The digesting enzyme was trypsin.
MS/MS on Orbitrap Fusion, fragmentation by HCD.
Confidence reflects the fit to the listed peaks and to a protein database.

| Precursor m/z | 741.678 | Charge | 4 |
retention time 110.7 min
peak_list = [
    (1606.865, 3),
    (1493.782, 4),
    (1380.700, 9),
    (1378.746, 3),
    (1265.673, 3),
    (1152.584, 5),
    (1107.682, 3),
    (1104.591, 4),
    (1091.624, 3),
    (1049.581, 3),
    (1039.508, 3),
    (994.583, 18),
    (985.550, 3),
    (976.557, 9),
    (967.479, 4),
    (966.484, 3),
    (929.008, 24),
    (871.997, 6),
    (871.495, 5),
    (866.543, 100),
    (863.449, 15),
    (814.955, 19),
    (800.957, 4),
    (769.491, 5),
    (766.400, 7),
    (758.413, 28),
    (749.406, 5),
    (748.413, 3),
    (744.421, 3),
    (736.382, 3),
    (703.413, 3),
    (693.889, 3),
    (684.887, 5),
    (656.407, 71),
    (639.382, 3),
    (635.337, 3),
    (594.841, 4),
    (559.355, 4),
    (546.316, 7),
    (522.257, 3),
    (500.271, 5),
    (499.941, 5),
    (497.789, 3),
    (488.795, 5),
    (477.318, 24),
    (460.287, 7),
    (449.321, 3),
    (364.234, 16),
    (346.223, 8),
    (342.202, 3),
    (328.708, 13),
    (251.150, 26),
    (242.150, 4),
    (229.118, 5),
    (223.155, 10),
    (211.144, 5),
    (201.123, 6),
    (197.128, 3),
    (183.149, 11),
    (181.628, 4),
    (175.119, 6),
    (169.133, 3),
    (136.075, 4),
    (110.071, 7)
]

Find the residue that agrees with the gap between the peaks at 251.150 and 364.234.
Gap of 113.084 observed, consistent with residue mass 113.084 for leucine or isoleucine (L/I).

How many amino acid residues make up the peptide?
It contains 26 residues.

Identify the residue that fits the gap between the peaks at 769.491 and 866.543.
The spacing comes out at 97.052. That corresponds to proline (P), residue mass 97.053.

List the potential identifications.
HLILPEKYPPPTELLDLQPLPVTALR (prob. 0.99)

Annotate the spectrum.
y8 (866.543), y6 (656.407), b13++ (758.413), b2 (251.150), b16++ (929.008), b4 (477.318), b14++ (814.955), b3 (364.234), y6++ (328.708), internal LP-CO (183.149), a2 (223.155), b8-H2O (976.557), b3-H2O (346.223), y4 (460.287), immonium H (110.071), b9++ (546.316), internal VT (201.123), b15++ 13C (871.997), y1 (175.119), internal LP (211.144), b12-H2O++ (684.887), y9-H2O++ (488.795), b13-H2O++ (749.406), b15++ (871.495), internal LD (229.118), y7 (769.491), internal LQ (242.150), immonium Y (136.075), b10++ (594.841), y5 (559.355), b17++ (985.550), internal LLD (342.202), internal PPPTE (522.257), b12++ (693.889), b8++ (497.789), internal PV-CO (169.133), y6-NH3 (639.382), b9 (1091.624), internal PPPTEL (635.337), b6 (703.413), y10 (1107.682), a4 (449.321), b18++ (1049.581), internal PV (197.128)

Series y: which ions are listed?
y1, y4, y5, y6, y7, y8 and y10.

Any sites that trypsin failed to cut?
1 skipped, after K7.

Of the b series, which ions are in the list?
b2, b3, b4, b6, b8, b9, b10, b12, b13, b14, b15, b16, b17 and b18.

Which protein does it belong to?
DExH-box ATP-dependent RNA helicase DExH12 (BRR2A, Q9SYP1), residues 1312 to 1337; the same sequence is also encoded elsewhere (other genes: 3).